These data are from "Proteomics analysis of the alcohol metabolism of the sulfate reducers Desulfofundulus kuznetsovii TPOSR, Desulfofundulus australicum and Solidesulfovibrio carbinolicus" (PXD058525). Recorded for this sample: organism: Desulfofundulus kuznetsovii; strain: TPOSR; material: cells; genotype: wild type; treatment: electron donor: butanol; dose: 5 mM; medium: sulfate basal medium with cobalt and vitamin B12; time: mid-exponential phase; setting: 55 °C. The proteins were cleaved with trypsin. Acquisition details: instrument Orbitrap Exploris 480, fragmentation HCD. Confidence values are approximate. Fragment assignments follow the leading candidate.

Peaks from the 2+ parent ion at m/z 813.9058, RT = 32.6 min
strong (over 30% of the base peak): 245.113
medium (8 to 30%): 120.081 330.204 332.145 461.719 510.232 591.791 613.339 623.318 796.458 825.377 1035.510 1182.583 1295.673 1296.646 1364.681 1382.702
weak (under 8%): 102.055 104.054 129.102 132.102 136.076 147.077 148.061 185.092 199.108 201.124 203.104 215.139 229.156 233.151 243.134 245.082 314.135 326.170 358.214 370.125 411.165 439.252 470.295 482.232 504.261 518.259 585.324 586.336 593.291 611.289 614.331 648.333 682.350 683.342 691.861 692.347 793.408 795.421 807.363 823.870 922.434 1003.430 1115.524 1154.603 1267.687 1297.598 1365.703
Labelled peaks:
102.06 immonium E
120.08 immonium F
148.06 y1
185.09 internal SP
201.12 internal IS
245.11 y2
314.14 y3-H2O
326.17 internal DPI
332.15 y3
358.21 internal PIF
411.17 b4
461.72 b9++
510.23 b5
518.26 b10++
591.79 b11++
623.32 b6
648.33 b12++
691.86 b13++
692.35 b7-H2O
807.36 b8-H2O
825.38 b8
922.43 b9
1035.51 b10
1182.58 b11
1295.67 b12
1364.68 b13-H2O
1382.70 b13
Top hit: SEHGVISDPIFLSPE
Estimated confidence: secure, 99%
Formula: C73H111N17O25; Calculated mass: 1625.7937 Da; Mass error: +2.1 ppm; Explained intensity: 68%; Cleavage: one end was not made by the enzyme; Residues the ladder does not order: S1-G4, S7-D8